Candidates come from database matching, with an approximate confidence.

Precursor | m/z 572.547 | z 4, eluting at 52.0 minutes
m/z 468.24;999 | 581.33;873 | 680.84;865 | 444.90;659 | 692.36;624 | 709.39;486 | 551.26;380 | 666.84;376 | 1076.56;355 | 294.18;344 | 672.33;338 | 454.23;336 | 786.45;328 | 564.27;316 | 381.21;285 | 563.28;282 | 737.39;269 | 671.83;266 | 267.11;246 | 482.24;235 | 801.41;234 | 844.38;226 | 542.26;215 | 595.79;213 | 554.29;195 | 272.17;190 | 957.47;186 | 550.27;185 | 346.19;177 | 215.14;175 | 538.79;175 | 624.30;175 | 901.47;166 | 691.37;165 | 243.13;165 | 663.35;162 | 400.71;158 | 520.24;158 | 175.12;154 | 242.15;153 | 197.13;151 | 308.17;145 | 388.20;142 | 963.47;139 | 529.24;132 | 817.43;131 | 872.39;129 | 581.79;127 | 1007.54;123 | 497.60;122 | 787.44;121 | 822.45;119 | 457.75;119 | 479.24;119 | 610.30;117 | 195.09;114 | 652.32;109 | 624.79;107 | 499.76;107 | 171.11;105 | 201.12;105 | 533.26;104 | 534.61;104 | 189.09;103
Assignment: not identified
Measured neutral mass: 2286.159 Da

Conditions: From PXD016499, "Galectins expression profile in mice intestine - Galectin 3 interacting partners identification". Derived from Mus musculus. Experimental condition: strain: C57BL/6; material: jejunum enterocytes. The enzyme used for digestion was trypsin. Fragment ions were generated by HCD.